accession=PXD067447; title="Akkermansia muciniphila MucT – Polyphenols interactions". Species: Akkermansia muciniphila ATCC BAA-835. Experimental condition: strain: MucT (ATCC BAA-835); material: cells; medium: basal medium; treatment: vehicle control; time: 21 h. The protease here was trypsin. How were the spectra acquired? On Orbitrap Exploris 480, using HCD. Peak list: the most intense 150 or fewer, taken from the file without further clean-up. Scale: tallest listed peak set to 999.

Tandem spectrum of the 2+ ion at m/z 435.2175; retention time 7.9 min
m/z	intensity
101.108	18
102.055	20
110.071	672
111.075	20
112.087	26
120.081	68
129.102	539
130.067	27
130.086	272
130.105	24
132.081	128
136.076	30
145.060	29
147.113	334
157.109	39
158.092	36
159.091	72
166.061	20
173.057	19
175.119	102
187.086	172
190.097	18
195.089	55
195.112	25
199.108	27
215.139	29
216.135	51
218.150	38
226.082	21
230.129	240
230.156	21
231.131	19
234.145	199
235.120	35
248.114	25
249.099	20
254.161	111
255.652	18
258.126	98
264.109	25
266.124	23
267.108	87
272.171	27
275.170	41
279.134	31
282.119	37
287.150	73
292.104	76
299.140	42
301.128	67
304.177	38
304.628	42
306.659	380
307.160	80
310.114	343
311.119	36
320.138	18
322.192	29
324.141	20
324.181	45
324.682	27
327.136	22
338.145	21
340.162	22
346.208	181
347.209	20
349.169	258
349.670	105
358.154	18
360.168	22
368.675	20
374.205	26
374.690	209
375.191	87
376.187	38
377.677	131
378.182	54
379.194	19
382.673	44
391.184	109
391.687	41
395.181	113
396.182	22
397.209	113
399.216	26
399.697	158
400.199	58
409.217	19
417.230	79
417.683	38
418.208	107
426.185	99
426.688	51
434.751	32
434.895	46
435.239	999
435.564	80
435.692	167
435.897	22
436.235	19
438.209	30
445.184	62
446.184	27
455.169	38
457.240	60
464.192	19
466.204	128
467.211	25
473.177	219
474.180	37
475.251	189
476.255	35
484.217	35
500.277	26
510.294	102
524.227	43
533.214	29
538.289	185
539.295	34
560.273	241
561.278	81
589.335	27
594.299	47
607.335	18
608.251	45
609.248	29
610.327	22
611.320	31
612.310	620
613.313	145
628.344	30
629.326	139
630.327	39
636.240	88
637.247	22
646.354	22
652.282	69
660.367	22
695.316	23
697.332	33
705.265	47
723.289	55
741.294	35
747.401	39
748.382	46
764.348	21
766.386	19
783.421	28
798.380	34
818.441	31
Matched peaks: K immonium 101.108; E immonium 102.055; H immonium 110.071; H immonium 13C 111.075; y1-H2O 129.102; y1-NH3 130.086; y1-H2O 13C 130.105; y1 147.113; W immonium 159.091; y2 218.150; a2 230.129; a2 13C 231.131; b2 258.126; y3 275.170; y6 2+ 306.659; y6 2+ 13C 307.160; int. HEA-H2O 320.138; int. HEA 338.145; y4 346.208; y4 13C 347.209; y7-NH3 2+ 391.184; y7-NH3 2+ 13C 391.687; b3 395.181; b3 13C 396.182; y7 2+ 399.697; y7 2+ 13C 400.199; y5-H2O 457.240; y5 475.251; y5 13C 476.255; b4 524.227; y6-H2O 594.299; y6 612.310; y6 13C 613.313; b6 652.282; y7 798.380
Best match: AWHEAGAK [near certain, 99%]
PTMs: none; Molecular formula: C39H56N12O11; Theoretical neutral mass: 868.4192 Da; Precursor mass error: +1.5 ppm; Share of listed intensity explained: 39%; From protein: Enoyl-[acyl-carrier-protein] reductase [NADH] (Amuc_1642, B2UM18); Organism: Akkermansia muciniphila; Neutral mass: 868.420 Da; Order taken from the database: none
Apparently also in the isolation window: DGHYYSK/2 at m/z 435.19, with b2 173.057; y2 234.145; b3 310.114; y3 397.209; b4 473.177; y4 560.273; b5 636.240; y5 697.332